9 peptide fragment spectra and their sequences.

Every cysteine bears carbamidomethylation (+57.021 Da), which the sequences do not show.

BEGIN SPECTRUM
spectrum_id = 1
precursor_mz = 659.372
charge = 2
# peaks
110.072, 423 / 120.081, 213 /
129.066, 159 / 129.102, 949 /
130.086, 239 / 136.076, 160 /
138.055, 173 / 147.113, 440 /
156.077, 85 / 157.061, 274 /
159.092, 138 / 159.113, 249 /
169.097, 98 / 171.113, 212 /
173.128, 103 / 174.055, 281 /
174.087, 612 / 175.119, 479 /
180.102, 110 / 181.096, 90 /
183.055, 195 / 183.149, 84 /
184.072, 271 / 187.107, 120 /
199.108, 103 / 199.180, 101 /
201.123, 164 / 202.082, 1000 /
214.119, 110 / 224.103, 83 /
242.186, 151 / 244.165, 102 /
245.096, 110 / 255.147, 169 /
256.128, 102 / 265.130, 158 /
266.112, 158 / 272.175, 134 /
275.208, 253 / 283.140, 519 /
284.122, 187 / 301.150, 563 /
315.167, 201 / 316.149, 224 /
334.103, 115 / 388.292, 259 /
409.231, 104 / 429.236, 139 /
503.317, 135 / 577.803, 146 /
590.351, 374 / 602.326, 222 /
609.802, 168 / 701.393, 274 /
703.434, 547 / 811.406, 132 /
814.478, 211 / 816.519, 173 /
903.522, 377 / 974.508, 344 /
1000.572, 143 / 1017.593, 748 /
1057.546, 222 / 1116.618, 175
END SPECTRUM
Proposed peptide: NSVNSILSDLKK
Probability correct: 0.99
Fragment ions: 147.113 -> y1, 275.208 -> y2, 388.292 -> y3, 503.317 -> y4, 590.351 -> y5, 703.434 -> y6, 816.519 -> y7, 1017.593 -> y9, 202.082 -> b2, 301.150 -> b3, 129.102 -> y1-H2O, 130.086 -> y1-NH3, 1000.572 -> y9-NH3, 184.072 -> b2-H2O, 283.140 -> b3-H2O, 284.122 -> b3-NH3, 577.803 -> b11-NH3++, 174.087 -> a2, 159.113 -> int SV-CO, 169.097 -> int SV-H2O, 173.128 -> int SI-CO, 187.107 -> int SV, 201.123 -> int SI, 214.119 -> int VN, 242.186 -> int LK, 315.167 -> int NSI, 316.149 -> int LSD, 429.236 -> int ILSD

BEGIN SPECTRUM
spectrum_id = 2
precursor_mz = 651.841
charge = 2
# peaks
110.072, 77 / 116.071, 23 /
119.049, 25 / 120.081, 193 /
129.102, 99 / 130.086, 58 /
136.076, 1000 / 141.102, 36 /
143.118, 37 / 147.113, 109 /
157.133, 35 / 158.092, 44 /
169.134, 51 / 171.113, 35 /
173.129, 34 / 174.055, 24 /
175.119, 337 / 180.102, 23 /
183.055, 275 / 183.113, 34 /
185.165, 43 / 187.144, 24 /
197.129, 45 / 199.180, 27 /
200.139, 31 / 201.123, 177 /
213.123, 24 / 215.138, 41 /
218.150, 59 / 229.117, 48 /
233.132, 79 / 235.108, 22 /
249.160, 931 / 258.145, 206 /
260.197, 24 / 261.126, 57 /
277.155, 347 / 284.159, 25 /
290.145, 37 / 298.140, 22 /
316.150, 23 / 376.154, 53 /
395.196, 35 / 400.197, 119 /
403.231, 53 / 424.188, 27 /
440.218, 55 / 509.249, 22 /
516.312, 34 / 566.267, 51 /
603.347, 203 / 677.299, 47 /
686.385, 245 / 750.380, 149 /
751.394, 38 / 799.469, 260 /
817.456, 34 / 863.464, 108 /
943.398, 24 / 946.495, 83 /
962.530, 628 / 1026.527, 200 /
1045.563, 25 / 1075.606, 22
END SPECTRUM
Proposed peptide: YIYLM[Oxidation]SLLDR
Probability correct: 0.99
Fragment ions: 175.119 -> y1, 290.145 -> y2, 403.231 -> y3, 516.312 -> y4, 603.347 -> y5, 750.380 -> y6, 863.464 -> y7, 1026.527 -> y8, 277.155 -> b2, 440.218 -> b3, 158.092 -> y1-NH3, 686.385 -> y6-CH4SO, 799.469 -> y7-CH4SO, 962.530 -> y8-CH4SO, 1075.606 -> y9-CH4SO, 249.160 -> a2, 173.129 -> int SL-CO, 183.113 -> int SL-H2O, 201.123 -> int SL, 229.117 -> int LD, 233.132 -> int LM[Oxidation]-CO, 261.126 -> int LM[Oxidation], 424.188 -> int YLM[Oxidation], 136.076 -> imm Y

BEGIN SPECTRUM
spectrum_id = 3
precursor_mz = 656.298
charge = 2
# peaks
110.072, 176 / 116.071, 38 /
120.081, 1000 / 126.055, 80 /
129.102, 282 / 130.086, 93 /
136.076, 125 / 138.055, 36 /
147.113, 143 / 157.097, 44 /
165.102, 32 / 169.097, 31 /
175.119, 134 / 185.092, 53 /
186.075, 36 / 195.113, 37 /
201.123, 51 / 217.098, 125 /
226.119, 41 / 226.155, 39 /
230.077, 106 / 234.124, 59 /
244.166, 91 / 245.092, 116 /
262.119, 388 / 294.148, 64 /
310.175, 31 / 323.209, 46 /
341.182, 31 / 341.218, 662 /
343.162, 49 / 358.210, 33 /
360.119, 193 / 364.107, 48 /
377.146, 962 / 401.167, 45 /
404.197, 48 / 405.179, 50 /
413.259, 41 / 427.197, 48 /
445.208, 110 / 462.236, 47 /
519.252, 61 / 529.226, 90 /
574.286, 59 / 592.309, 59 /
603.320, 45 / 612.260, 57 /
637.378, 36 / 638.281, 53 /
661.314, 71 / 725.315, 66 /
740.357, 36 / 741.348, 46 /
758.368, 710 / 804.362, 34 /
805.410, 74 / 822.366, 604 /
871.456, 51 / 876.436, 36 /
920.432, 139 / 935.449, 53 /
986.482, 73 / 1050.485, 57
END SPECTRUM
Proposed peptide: FNDLPSSEQM[Oxidation]K
Probability correct: 0.99
Fragment ions: 147.113 -> y1, 294.148 -> y2, 638.281 -> y5, 725.315 -> y6, 822.366 -> y7, 935.449 -> y8, 1050.485 -> y9, 262.119 -> b2, 377.146 -> b3, 129.102 -> y1-H2O, 130.086 -> y1-NH3, 358.210 -> y3-CH4SO, 404.197 -> y3-H2O, 405.179 -> y3-NH3, 574.286 -> y5-CH4SO, 661.314 -> y6-CH4SO, 758.368 -> y7-CH4SO, 804.362 -> y7-H2O, 871.456 -> y8-CH4SO, 986.482 -> y9-CH4SO, 245.092 -> b2-NH3, 360.119 -> b3-NH3, 234.124 -> a2, 157.097 -> int PS-CO, 185.092 -> int PS, 230.077 -> int ND, 343.162 -> int NDL, 401.167 -> int PSSE, 529.226 -> int PSSEQ, 120.081 -> imm F

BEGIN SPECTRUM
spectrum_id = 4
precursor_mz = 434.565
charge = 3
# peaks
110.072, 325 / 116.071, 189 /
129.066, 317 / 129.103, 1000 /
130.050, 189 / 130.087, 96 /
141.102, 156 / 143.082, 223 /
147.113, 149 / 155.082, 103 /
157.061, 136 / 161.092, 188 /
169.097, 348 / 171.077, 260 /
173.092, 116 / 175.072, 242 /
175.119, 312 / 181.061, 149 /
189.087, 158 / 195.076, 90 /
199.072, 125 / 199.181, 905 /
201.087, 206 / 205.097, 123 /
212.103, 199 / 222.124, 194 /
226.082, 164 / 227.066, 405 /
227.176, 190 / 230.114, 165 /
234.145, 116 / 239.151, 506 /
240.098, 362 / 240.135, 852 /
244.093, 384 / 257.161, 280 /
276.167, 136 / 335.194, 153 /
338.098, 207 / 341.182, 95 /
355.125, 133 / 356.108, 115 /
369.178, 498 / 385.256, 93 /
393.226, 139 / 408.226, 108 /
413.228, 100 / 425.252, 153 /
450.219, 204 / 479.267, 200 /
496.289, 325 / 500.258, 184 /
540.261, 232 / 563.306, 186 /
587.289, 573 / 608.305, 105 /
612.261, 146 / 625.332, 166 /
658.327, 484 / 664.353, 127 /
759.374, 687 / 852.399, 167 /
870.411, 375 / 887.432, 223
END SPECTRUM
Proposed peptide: LLSTQTASSHTR
Probability correct: 0.99
Fragment ions: 175.119 -> y1, 276.167 -> y2, 413.228 -> y3, 500.258 -> y4, 587.289 -> y5, 658.327 -> y6, 759.374 -> y7, 887.432 -> y8, 227.176 -> b2, 870.411 -> y8-NH3, 199.181 -> a2, 110.072 -> imm H

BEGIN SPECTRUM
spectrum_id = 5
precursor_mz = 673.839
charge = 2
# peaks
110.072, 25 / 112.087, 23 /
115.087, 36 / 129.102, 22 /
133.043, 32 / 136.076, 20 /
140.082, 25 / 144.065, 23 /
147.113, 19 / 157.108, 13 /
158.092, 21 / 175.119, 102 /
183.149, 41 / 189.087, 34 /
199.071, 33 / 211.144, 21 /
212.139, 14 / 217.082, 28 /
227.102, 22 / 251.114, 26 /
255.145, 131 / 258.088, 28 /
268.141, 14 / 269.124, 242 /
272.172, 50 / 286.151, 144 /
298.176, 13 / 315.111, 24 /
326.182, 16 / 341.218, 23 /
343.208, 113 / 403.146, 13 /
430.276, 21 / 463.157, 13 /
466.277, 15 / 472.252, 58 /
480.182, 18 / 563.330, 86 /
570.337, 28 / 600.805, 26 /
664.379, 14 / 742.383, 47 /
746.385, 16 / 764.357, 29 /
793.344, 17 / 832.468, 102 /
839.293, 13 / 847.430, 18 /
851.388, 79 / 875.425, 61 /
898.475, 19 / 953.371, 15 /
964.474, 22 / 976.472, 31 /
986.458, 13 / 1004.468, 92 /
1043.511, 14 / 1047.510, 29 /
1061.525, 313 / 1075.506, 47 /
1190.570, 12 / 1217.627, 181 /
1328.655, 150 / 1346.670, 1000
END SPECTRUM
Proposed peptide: ERPLSYEEAPR
Probability correct: 0.99
Fragment ions: 175.119 -> y1, 272.172 -> y2, 343.208 -> y3, 472.252 -> y4, 764.357 -> y6, 851.388 -> y7, 964.474 -> y8, 1061.525 -> y9, 1217.627 -> y10, 286.151 -> b2, 746.385 -> b6, 875.425 -> b7, 1004.468 -> b8, 1075.506 -> b9, 157.108 -> y1-H2O, 158.092 -> y1-NH3, 255.145 -> y2-NH3, 326.182 -> y3-NH3, 1043.511 -> y9-H2O, 600.805 -> y10-NH3++, 268.141 -> b2-H2O, 269.124 -> b2-NH3, 986.458 -> b8-H2O, 847.430 -> a7, 976.472 -> a8, 1047.510 -> a9, 1346.670 -> prec, 183.149 -> int PL-CO, 211.144 -> int PL, 298.176 -> int PLS, 112.087 -> imm R-NH3, 136.076 -> imm Y

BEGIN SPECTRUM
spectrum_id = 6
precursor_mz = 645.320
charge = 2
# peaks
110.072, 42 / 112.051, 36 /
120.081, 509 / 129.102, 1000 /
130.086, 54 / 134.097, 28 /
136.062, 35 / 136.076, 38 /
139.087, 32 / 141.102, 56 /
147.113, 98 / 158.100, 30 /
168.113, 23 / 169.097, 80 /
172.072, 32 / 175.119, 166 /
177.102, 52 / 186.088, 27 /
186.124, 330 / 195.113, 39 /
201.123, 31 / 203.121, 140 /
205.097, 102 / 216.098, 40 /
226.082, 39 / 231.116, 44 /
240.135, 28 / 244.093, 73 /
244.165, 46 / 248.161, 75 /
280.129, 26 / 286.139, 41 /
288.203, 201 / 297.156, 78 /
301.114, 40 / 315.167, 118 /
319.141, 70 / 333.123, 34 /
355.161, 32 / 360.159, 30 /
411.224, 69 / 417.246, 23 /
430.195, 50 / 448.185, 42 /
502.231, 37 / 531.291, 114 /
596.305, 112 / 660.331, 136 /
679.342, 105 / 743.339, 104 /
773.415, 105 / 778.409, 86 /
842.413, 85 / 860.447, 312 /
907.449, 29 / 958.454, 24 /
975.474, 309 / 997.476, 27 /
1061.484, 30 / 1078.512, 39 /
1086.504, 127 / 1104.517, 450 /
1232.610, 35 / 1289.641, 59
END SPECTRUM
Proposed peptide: GKEDSLENEIR
Probability correct: 0.99
Fragment ions: 175.119 -> y1, 288.203 -> y2, 417.246 -> y3, 531.291 -> y4, 660.331 -> y5, 773.415 -> y6, 860.447 -> y7, 975.474 -> y8, 1104.517 -> y9, 1232.610 -> y10, 186.124 -> b2, 315.167 -> b3, 430.195 -> b4, 958.454 -> y8-NH3, 1086.504 -> y9-H2O, 168.113 -> b2-H2O, 169.097 -> b2-NH3, 297.156 -> b3-H2O, 1289.641 -> prec, 201.123 -> int SL, 216.098 -> int EN-CO, 226.082 -> int EN-H2O, 244.093 -> int EN

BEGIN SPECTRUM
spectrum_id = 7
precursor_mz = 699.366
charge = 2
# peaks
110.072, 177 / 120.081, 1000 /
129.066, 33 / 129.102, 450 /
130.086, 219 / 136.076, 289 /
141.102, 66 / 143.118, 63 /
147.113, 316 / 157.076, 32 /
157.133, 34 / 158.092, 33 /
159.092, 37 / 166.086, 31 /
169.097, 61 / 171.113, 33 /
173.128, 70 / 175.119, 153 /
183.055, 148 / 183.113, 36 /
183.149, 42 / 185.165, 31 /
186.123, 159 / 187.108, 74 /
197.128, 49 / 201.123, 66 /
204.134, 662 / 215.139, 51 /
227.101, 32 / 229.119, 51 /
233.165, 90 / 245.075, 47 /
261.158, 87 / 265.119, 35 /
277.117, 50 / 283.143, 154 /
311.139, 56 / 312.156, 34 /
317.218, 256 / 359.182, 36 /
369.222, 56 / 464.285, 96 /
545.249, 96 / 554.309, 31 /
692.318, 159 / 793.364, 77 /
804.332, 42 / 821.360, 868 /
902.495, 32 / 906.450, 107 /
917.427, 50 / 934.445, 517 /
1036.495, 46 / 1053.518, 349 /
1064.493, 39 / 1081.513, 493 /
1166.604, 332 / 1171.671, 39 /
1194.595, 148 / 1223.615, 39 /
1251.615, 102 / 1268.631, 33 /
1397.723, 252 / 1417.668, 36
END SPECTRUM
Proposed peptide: RECVFEIFLGK
Probability correct: 0.99
Fragment ions: 147.113 -> y1, 204.134 -> y2, 317.218 -> y3, 464.285 -> y4, 545.249 -> b4, 692.318 -> b5, 821.360 -> b6, 934.445 -> b7, 1081.513 -> b8, 1194.595 -> b9, 1251.615 -> b10, 129.102 -> y1-H2O, 130.086 -> y1-NH3, 186.123 -> y2-H2O, 187.108 -> y2-NH3, 1223.615 -> y10-H2O, 804.332 -> b6-NH3, 1064.493 -> b8-NH3, 793.364 -> a6, 906.450 -> a7, 1053.518 -> a8, 1166.604 -> a9, 1397.723 -> prec, 143.118 -> int LG-CO, 171.113 -> int LG, 233.165 -> int IF-CO, 261.158 -> int IF, 277.117 -> int FE, 120.081 -> imm F

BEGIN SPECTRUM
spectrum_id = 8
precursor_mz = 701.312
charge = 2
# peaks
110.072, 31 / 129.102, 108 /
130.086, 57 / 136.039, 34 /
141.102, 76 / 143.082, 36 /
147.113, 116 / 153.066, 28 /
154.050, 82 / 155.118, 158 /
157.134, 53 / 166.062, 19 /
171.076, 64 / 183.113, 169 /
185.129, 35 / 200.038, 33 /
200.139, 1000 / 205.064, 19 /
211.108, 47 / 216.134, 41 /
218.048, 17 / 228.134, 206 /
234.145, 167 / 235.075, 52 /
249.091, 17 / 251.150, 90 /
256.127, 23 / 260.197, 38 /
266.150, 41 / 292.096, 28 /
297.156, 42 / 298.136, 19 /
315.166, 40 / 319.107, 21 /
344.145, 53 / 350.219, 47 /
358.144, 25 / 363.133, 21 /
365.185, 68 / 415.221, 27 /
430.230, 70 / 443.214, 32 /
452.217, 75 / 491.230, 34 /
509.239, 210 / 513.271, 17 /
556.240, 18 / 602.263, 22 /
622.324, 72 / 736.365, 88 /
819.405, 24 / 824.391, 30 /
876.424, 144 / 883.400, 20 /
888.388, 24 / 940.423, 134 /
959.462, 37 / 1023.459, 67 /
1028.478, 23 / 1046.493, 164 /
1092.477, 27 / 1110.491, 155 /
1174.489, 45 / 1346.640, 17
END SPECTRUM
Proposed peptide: NISM[Oxidation]GM[Oxidation]NLGSMSK
Probability correct: 0.99
Fragment ions: 147.113 -> y1, 234.145 -> y2, 365.185 -> y3, 452.217 -> y4, 509.239 -> y5, 622.324 -> y6, 736.365 -> y7, 883.400 -> y8, 940.423 -> y9, 1174.489 -> y11, 228.134 -> b2, 315.166 -> b3, 129.102 -> y1-H2O, 130.086 -> y1-NH3, 216.134 -> y2-H2O, 491.230 -> y5-H2O, 819.405 -> y8-CH4SO, 876.424 -> y9-CH4SO, 1023.459 -> y10-CH4SO, 1110.491 -> y11-CH4SO, 211.108 -> b2-NH3, 297.156 -> b3-H2O, 298.136 -> b3-NH3, 602.263 -> b6-CH4SO, 200.139 -> a2, 205.064 -> int M[Oxidation]G, 235.075 -> int SM[Oxidation], 292.096 -> int SM[Oxidation]G, 319.107 -> int GM[Oxidation]N, 363.133 -> int GSMS

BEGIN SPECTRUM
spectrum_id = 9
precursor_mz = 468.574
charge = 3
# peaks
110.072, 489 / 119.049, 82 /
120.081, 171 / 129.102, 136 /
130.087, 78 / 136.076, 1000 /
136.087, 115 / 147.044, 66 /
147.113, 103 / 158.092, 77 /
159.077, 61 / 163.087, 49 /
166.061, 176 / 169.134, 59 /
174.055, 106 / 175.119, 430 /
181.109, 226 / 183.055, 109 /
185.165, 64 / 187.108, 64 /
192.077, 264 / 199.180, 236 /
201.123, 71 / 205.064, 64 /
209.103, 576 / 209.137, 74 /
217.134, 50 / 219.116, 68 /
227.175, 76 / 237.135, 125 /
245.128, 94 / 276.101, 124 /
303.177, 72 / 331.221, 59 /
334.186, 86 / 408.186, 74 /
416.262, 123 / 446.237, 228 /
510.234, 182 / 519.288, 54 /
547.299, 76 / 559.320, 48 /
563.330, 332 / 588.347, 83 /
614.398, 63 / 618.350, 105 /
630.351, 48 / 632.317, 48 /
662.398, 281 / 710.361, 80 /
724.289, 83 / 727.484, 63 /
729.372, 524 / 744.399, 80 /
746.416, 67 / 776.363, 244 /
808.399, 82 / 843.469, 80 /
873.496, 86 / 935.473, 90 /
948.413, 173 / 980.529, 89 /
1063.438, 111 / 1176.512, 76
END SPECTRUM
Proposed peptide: YPVHVNAITM[Oxidation]SR
Probability correct: 0.90
Fragment ions: 175.119 -> y1, 510.234 -> y4, 808.399 -> y7, 710.361 -> b6, 158.092 -> y1-NH3, 245.128 -> y2-NH3, 446.237 -> y4-CH4SO, 559.320 -> y5-CH4SO, 744.399 -> y7-CH4SO, 843.469 -> y8-CH4SO, 980.529 -> y9-CH4SO, 334.186 -> int PVH, 547.299 -> int PVHVN, 110.072 -> imm H, 136.076 -> imm Y

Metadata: Species listed for the study: Spodoptera frugiperda and Trichoplusia ni. The proteins were cleaved with trypsin. Where isotope peaks gave a fragment's charge, it was converted to its singly charged m/z.